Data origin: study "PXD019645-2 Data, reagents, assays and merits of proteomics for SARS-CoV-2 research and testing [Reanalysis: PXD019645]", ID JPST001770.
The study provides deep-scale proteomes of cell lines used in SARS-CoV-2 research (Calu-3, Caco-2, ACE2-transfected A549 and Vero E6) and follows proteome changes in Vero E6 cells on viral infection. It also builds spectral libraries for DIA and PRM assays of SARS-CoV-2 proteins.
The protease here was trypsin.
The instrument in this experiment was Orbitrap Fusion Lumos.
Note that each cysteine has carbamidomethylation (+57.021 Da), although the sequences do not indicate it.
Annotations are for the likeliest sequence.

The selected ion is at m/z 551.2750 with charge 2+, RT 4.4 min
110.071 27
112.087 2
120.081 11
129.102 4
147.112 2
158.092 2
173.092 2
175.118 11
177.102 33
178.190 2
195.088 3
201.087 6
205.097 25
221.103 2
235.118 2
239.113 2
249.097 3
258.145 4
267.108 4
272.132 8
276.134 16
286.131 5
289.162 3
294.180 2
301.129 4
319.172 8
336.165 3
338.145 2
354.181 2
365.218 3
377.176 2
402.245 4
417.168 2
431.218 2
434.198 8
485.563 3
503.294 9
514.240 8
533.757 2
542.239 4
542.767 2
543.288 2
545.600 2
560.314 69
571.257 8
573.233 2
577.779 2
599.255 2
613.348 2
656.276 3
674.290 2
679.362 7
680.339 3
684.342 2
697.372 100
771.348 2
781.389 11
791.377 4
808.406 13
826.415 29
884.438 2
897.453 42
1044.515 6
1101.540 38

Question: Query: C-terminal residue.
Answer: Arginine (R)

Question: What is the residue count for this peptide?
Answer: The peptide has 10 residues.

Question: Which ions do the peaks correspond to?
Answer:
y1: 175.118
y2: 289.162
y3: 402.245
y4: 503.294
y5: 560.314
y6: 697.372
y7: 826.415
y8: 897.453
y9: 1044.515
b2: 205.097
b3: 276.134
b5: 542.239
b6: 599.255
y1-NH3: 158.092
y2-NH3: 272.132
y5-NH3: 543.288
y6-H2O: 679.362
y6-NH3: 680.339
y7-H2O: 808.406
a2: 177.102
a5: 514.240
a6: 571.257
precursor: 1101.540
int(AE-CO): 173.092
int(HG): 195.088
int(AE): 201.087
int(EH-CO): 239.113
int(EH-H2O): 249.097
int(EH): 267.108
int(AEH): 338.145
H immonium: 110.071
R-NH3 immonium: 112.087
F immonium: 120.081

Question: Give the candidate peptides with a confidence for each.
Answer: GFAEHGTLNR (99%)

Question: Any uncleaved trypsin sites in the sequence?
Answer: No site was missed.

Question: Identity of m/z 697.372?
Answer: That peak, m/z 697.372, is y6: the last 6 residues (HGTLNR), charge 1+.